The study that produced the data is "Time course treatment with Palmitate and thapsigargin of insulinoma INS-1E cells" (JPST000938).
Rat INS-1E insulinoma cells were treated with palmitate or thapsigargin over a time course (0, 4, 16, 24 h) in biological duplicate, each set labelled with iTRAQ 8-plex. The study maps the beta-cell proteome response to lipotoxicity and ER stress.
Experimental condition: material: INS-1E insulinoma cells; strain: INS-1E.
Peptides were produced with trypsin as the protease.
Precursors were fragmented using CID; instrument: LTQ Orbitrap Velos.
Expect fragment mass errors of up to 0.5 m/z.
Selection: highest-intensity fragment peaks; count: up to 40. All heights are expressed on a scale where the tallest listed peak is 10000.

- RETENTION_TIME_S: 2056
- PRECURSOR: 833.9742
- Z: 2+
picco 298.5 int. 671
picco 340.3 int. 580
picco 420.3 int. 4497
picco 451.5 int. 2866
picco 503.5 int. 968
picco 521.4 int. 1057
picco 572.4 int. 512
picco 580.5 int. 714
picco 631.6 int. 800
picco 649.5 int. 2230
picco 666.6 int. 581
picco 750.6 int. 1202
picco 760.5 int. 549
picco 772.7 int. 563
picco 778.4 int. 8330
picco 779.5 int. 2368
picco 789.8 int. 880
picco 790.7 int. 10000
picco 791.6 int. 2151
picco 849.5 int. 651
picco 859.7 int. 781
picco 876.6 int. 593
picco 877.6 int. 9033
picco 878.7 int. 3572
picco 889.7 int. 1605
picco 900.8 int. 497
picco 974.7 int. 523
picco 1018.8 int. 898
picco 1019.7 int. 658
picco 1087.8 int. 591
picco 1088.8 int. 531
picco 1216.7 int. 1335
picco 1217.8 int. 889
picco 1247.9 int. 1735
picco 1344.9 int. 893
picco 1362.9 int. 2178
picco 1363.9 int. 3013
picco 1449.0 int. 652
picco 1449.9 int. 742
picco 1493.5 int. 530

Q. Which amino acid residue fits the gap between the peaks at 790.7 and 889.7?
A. It works out to 99.0, which fits valine (V) (residue mass 99.1).

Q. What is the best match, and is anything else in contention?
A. [+304.2054]-DTQEVPLEK[+304.2054]
Est. probability: 0.99
Close rivals: nothing close

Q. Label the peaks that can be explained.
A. y1 = 451.5; y2 = 580.5; y4 = 790.7; y5 = 889.7; y6 = 1018.8; y8 = 1247.9; b1 = 420.3; b2 = 521.4; b3 = 649.5; b4 = 778.4; b5 = 877.6; b6 = 974.7; b7 = 1087.8; b8 = 1216.7; y4-H2O = 772.7; b2-H2O = 503.5; b3-H2O = 631.6; b4-H2O = 760.5; b5-H2O = 859.7; a5 = 849.5; b4 13C = 779.5; y4 13C = 791.6; b5 13C = 878.7; y6 13C = 1019.7; b8 13C = 1217.8

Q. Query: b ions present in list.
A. b1, b2, b3, b4, b5, b6, b7 and b8.